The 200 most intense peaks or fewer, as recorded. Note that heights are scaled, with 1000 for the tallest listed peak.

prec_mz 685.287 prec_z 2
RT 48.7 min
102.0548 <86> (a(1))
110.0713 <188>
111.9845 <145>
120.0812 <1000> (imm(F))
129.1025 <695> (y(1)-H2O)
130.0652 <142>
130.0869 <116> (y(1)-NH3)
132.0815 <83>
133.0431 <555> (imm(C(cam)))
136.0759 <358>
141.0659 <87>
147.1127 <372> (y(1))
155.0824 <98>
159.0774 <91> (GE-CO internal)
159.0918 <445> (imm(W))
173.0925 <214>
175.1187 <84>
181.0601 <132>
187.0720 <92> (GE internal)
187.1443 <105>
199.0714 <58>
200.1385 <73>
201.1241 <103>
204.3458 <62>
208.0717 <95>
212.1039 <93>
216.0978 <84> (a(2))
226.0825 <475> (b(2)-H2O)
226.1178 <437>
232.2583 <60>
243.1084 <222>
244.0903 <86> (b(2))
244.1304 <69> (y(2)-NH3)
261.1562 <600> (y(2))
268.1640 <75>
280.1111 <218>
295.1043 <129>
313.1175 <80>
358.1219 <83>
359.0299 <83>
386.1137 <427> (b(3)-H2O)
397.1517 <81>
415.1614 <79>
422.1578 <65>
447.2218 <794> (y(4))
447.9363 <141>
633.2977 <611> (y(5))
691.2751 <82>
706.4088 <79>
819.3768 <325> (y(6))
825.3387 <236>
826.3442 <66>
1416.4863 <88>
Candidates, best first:
#1 ENC[+57.0215]FWWGENK	99%
Mods: carbamidomethylation on C3; Chemical formula: C62H80N16O18S; Calculated monoisotopic mass: 1368.5557 Da; Backbone bonds with an ion: 6 of 9; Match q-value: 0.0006; Protein: Peptidase M16 domain-containing protein (TPE_0593, S6A825); Protein positions: 482-491; Observed mass: 1368.559 Da

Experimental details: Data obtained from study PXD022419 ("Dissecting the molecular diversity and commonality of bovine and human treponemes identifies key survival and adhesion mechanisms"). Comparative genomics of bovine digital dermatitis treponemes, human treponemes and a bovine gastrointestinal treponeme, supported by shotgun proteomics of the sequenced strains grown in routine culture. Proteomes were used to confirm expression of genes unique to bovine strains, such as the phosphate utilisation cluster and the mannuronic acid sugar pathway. Conditions of this sample: organism: Treponema pedis; material: cell pellet. Proteins were cut into peptides with trypsin. Tandem mass spectra were obtained on Q Exactive.